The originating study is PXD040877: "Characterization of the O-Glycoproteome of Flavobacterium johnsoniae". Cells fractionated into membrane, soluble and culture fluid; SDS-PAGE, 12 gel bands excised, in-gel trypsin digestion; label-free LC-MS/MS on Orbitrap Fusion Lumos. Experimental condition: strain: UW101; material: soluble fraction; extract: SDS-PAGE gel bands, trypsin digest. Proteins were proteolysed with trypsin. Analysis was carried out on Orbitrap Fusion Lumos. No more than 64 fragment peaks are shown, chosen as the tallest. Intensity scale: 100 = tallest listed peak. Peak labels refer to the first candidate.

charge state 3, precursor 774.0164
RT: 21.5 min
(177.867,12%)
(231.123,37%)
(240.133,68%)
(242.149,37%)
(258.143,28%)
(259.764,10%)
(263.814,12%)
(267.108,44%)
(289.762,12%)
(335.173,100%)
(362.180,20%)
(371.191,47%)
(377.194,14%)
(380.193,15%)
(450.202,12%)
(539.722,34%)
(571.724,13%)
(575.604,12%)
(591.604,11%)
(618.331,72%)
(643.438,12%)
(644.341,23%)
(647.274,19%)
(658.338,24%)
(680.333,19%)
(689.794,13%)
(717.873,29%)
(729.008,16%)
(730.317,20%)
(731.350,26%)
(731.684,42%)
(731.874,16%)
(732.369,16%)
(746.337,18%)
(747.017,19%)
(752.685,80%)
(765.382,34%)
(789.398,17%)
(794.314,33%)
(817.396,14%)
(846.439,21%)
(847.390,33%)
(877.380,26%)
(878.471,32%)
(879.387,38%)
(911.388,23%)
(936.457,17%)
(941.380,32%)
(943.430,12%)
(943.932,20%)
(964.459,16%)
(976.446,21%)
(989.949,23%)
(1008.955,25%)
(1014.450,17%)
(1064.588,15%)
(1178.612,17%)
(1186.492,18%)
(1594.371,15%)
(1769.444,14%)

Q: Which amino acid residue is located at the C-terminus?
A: K (lysine).

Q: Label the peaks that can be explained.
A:
335.173	y3
752.685	prec-CH4SO^3
618.331	b6-H2O
371.191	b4
879.387	y15-CH4SO^2
242.149	b3
539.722	y9-CH4SO^2
765.382	b7
794.314	y7-CH4SO
878.471	b8
941.380	y8-CH4SO
658.338	b12^2
911.388	y15^2
362.180	internal HEL-H2O
1178.612	b11
731.874	b13^2
380.193	internal HEL
571.724	y9^2
450.202	y4

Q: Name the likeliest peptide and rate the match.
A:
#1 AGIEKHELKGDHFM(+15.99)M(+15.99)NDGMK - confident, 99%

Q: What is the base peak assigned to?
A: m/z 335.173 is y3: the last 3 residues (GMK), charge 1+.

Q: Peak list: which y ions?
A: y3, y4, y9 and y15.

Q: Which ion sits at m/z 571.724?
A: mz=571.724; ion=y9^2; description=the last 9 residues (HFMMNDGMK), charge 2+

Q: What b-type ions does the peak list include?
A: b3, b4, b7, b8, b11, b12 and b13.